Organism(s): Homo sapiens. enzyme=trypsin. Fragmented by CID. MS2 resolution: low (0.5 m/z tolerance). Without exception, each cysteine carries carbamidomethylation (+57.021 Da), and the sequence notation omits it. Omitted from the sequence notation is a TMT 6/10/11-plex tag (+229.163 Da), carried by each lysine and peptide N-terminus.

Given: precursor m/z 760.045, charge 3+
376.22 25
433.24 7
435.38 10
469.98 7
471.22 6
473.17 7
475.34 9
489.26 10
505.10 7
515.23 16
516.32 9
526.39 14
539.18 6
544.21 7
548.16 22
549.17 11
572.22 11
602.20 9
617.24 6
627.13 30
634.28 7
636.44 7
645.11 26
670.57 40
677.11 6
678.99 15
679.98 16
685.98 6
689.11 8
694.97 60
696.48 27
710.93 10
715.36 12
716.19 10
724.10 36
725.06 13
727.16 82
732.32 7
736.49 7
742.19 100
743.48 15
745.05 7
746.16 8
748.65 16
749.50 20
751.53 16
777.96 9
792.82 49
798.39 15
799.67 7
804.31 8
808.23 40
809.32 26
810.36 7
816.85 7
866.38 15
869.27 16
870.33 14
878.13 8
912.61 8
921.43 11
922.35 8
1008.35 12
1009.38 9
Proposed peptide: ENPDLACLQSIIFDEER (0.99)
Modifications: only the fixed ones; Formula: C95[13C]4H157N24[15N]O34S; Theoretical neutral mass: 2277.1150 Da; From protein: Tetratricopeptide repeat protein 4 (TTC4, O95801); Protein's organism: Homo sapiens; Measured neutral mass: 2277.113 Da; Order taken from the database: E1-N2, P3-L5, C7-Q9, E15-R17
Fragment assignments: 433.24 y3 | 473.17 b2 | 548.16 y4 | 670.57 b10-H2O++ | 677.11 y5-H2O | 694.97 y5 | 792.82 b12++ | 798.39 b5 | 808.23 y6 | 809.32 y6 isotope | 869.27 b6 | 921.43 y7 | 922.35 y7 isotope | 1008.35 y8 | 1009.38 y8 isotope